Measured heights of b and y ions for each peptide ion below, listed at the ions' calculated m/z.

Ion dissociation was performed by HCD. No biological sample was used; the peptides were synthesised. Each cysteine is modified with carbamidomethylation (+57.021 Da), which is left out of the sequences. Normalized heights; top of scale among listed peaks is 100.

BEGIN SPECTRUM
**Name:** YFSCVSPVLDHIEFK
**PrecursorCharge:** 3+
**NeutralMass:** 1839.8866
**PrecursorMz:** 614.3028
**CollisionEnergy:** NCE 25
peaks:
(147.113 2) y1
(294.181 7) y2
(311.139 20) b2
(549.303 9) y9^2
(592.819 19) y10^2
(642.353 12) y11^2
(673.367 3) y5
(722.369 15) y12^2
(765.885 100) y13^2
(788.394 3) y6
(839.419 15) y14^2
(901.478 9) y7
(1097.599 21) y9
(1184.631 18) y10
(1283.699 3) y11
END SPECTRUM

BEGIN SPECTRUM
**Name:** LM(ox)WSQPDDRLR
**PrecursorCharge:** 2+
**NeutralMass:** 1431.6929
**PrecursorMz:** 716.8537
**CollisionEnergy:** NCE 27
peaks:
(175.119 39) y1
(261.127 36) b2
(288.203 11) y2
(386.209 6) y6^2
(444.304 100) y3
(447.206 23) b3
(450.238 13) y7^2
(493.754 6) y8^2
(534.238 12) b4
(559.331 73) y4
(586.794 55) y9^2
(660.312 6) y10^2
(662.297 39) b5
(771.411 38) y6
(874.376 13) b7
(986.501 11) y8
(989.403 15) b8
(1145.504 12) b9
(1172.581 8) y9
(1258.589 13) b10
END SPECTRUM

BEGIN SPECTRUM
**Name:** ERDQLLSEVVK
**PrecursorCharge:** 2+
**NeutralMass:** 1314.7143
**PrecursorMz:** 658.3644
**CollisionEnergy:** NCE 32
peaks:
(147.113 81) y1
(246.181 71) y2
(286.151 6) b2
(321.664 3) b5^2
(345.250 18) y3
(378.206 9) b6^2
(401.178 11) b3
(421.722 7) b7^2
(474.292 5) y4
(486.243 16) b8^2
(529.237 5) b4
(535.777 7) b9^2
(561.324 14) y5
(585.312 2) b10^2
(593.843 22) y10^2
(642.321 18) b5
(674.408 7) y6
(755.405 23) b6
(787.492 4) y7
(842.437 17) b7
(915.551 3) y8
(971.479 100) b8
(1030.578 5) y9
(1070.548 67) b9
(1169.616 35) b10
END SPECTRUM

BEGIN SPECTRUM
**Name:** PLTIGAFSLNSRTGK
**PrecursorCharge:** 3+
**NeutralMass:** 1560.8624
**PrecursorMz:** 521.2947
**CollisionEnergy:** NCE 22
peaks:
(147.113 1) y1
(211.144 19) b2
(312.192 7) b3
(331.683 1) y6^2
(388.225 1) y7^2
(425.276 2) b4
(431.741 2) y8^2
(505.275 2) y9^2
(540.793 2) y10^2
(548.315 2) y5
(553.334 2) b6
(569.304 21) y11^2
(625.846 15) y12^2
(662.358 5) y6
(676.370 100) y13^2
(732.912 18) y14^2
(775.442 2) y7
(787.435 1) b8
(862.474 2) y8
END SPECTRUM

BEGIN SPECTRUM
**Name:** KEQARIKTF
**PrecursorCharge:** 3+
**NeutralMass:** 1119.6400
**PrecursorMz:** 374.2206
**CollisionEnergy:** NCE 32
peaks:
(166.086 100) y1
(258.145 4) b2
(267.134 35) y2
(307.174 4) b5^2
(363.716 6) b6^2
(395.229 8) y3
(427.764 8) b7^2
(432.259 5) y7^2
(457.241 5) b4
(496.780 19) y8^2
(508.313 3) y4
(613.342 3) b5
(664.414 6) y5
(726.426 90) b6
(735.451 25) y6
(863.510 4) y7
END SPECTRUM

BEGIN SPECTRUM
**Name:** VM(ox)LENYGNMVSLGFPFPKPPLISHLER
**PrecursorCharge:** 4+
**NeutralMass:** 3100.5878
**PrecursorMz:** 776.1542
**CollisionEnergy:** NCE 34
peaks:
(175.119 30) y1
(247.111 26) b2
(304.162 7) y2
(321.172 3) y5^2
(360.195 12) b3
(417.246 5) y3
(482.782 7) y8^2
(489.238 12) b4
(510.965 8) y13^3
(531.309 100) y9^2
(595.356 5) y10^2
(603.281 13) b5
(641.337 12) y5
(643.883 36) y11^2
(717.417 9) y12^2
(754.421 8) y6
(765.943 49) y13^2
(823.365 8) b7
(839.477 12) y14^2
(867.988 35) y15^2
(924.530 14) y16^2
(937.408 22) b8
(964.557 12) y8
(968.046 53) y17^2
(1017.580 14) y18^2
(1061.610 82) y9
(1068.449 15) b9
(1189.705 6) y10
(1286.758 28) y11
(1530.879 10) y13
END SPECTRUM

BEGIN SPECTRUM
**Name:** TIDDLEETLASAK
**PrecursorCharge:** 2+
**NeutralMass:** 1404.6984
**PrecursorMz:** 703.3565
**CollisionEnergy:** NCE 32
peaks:
(147.113 7) y1
(215.139 60) b2
(218.150 8) y2
(305.182 29) y3
(330.166 16) b3
(376.219 32) y4
(445.193 22) b4
(489.303 16) y5
(590.351 23) y6
(687.320 1) b6
(719.393 30) y7
(816.362 4) b7
(848.436 47) y8
(1076.547 20) y10
(1191.574 100) y11
(1304.658 1) y12
END SPECTRUM

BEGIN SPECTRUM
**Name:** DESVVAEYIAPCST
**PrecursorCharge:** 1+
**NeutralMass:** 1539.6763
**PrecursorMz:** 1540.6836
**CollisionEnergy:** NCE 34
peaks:
(245.077 17) b2
(332.109 18) b3
(367.128 14) y3
(431.177 30) b4
(464.181 100) y4
(530.246 27) b5
(535.218 38) y5
(601.283 22) b6
(648.302 6) y6
(730.325 34) b7
(893.389 19) b8
(1006.473 4) b9
(1077.510 1) b10
END SPECTRUM